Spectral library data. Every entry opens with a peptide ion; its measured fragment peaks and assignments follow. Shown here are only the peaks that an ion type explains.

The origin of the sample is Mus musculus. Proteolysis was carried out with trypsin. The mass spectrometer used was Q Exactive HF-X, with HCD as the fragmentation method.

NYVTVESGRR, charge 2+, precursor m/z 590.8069
peak(84.045, 6) [Imm-E-H2O] peak(87.056, 6) [a1] peak(112.087, 21) [Imm-R-NH3] peak(136.076, 25) [Imm-Y] peak(175.119, 65) [y1] peak(250.119, 100) [a2] peak(278.114, 73) [b2] peak(377.182, 34) [b3] peak(402.719, 10) [y7^2] peak(452.251, 17) [y8^2]
peak(475.272, 18) [y4] peak(478.231, 8) [b4] peak(581.803, 26) [parent-H2O^2] peak(582.297, 41) [parent-NH3^2] peak(604.319, 14) [y5] peak(686.357, 9) [y6-NH3] peak(703.389, 10) [y6] peak(787.408, 31) [y7-NH3] peak(804.432, 34) [y7] peak(886.479, 15) [y8-NH3]
peak(903.501, 15) [y8] peak(1006.490, 10) [b9]
Match probability: 99%